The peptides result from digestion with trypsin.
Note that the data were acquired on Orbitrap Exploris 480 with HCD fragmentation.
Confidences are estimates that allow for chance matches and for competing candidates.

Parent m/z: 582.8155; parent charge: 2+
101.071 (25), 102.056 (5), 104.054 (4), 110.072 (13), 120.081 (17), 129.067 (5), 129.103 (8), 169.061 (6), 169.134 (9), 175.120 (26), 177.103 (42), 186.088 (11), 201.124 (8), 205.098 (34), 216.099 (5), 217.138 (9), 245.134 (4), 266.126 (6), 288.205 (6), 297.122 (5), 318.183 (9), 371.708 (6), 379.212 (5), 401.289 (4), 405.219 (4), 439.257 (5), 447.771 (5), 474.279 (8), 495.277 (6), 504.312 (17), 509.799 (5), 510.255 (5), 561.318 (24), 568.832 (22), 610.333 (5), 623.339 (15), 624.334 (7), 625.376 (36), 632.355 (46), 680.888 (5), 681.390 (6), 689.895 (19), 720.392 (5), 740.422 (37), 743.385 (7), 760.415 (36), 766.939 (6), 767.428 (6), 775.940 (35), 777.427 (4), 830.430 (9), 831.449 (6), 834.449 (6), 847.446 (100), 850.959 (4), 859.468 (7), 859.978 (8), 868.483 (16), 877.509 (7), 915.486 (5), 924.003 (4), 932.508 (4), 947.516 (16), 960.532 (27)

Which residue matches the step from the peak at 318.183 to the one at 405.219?
The residue mass of serine (S) is 87.032, which matches the gap of 87.036.

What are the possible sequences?
GFLSQASWIR, 0.99

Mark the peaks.
imm. Q at 101.071, imm. F at 120.081, y1 at 175.120, a2 at 177.103, internal LS at 201.124, b2 at 205.098, internal SQ at 216.099, y2 at 288.205, b3 at 318.183, y6-H2O++ at 371.708, b4 at 405.219, y4 at 561.318, y5 at 632.355, y6-NH3 at 743.385, y6 at 760.415, y7 at 847.446, y8 at 960.532